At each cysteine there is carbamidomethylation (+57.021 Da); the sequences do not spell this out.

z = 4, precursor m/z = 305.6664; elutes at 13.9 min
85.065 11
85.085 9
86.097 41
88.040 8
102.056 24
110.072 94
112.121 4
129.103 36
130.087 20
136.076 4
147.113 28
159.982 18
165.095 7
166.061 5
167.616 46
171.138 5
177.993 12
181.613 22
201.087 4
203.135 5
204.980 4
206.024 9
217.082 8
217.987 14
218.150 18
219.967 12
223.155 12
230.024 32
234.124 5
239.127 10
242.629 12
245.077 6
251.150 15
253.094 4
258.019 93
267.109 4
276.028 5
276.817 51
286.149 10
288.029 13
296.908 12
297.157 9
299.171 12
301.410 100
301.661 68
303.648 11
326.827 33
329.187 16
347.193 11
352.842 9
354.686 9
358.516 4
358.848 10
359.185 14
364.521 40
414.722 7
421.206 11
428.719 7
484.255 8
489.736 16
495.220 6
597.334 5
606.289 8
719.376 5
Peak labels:
* 147.113 = y1
* 218.150 = y2
* 347.193 = y3
* 484.255 = y4
* 242.629 = y4++
* 597.334 = y5
* 299.171 = y5++
* 421.206 = y7++
* 489.736 = y8++
* 326.827 = y8+++
* 364.521 = y9+++
* 358.516 = b9+++
* 129.103 = y1-H2O
* 130.087 = y1-NH3
* 165.095 = y3-H2O++
* 354.686 = y6-H2O++
* 181.613 = b3-NH3++
* 239.127 = b4-NH3++
* 606.289 = b5-NH3
* 303.648 = b5-NH3++
* 719.376 = b6-NH3
* 428.719 = b7-NH3++
* 301.410 = parent-NH3++++
* 201.087 = internal EA
* 217.082 = internal DE-CO
* 223.155 = internal LH-CO
* 245.077 = internal DE
* 251.150 = internal LH
* 253.094 = internal HD
* 267.109 = internal HE
* 495.220 = internal LHDE
* 86.097 = L/I immonium
* 88.040 = D immonium
* 102.056 = E immonium
* 110.072 = H immonium
* 301.661 = parent-NH3++++ 13C
Call: KLHDELHEAK
Conf.: 99%
PTMs: none; Formula: C53H86N16O17; Matched intensity: 62%; Bonds covered: 8 of 9; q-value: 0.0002; Observed mass: 1218.636 Da; Residues the ladder does not order: D4-E5

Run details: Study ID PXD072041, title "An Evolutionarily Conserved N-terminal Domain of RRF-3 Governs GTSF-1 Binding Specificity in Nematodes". Species in the dataset: Caenorhabditis briggsae and Pristionchus pacificus. Sample conditions: material: whole animals (gravid adults); genotype: wild type; treatment: IgG control (rabbit IgG); time: adult; extract: immunoprecipitation. The peptides result from digestion with trypsin. The spectra come from Q Exactive Plus, and fragmentation was by HCD.